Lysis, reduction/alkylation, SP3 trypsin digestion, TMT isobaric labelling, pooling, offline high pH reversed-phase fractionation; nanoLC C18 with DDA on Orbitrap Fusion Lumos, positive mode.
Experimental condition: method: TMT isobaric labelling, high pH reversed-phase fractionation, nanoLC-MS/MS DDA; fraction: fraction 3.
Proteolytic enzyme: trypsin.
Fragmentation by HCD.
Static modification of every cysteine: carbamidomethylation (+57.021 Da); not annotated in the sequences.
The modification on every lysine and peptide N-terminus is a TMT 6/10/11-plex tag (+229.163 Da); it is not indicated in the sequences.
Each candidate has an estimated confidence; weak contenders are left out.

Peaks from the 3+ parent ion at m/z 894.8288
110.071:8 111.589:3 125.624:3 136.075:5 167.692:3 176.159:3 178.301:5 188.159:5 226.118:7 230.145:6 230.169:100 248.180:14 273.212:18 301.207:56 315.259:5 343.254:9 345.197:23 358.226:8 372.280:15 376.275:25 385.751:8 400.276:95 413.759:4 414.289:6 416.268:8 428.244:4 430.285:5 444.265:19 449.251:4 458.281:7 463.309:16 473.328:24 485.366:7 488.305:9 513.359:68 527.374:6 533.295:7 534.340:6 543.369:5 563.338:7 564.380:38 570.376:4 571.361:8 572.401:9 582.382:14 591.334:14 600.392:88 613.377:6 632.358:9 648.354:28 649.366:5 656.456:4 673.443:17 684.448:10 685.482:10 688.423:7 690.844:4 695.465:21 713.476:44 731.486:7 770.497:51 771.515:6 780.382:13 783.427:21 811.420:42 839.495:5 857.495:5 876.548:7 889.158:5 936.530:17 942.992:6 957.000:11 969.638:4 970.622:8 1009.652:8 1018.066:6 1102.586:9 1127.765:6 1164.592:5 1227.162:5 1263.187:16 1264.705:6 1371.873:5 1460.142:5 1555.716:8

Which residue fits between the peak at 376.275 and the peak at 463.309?
The separation is 87.034, consistent with serine (S) at residue mass 87.032.

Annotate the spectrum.
376.28 is y_1 +K, 463.31 is y_2 +S, 673.44 is y_4 +PL, 770.50 is y_5 +P, 385.75 is y_5^2, 564.38 is y_6^2 +K, 936.53 is y_12^2, 1018.07 is y_13^2 +Y, 345.20 is b_1 +D, 444.27 is b_2 +V, 591.33 is b_3 +F, 648.35 is b_4 +G, 811.42 is b_5 +Y, 1164.59 is b_8 +PQQ, 1555.72 is b_11 +FED, 957.00 is b_12^2 +K, 613.38 is y_7-NH3^2, 416.27 is a_2, 563.34 is a_3, 783.43 is a_5, 889.16 is p-NH3^3, 136.08 is immonium Y, 230.17 is cleaved tag

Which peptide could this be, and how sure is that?
DVFGYPQQFEDKPPLSK
Confidence in the match: almost certain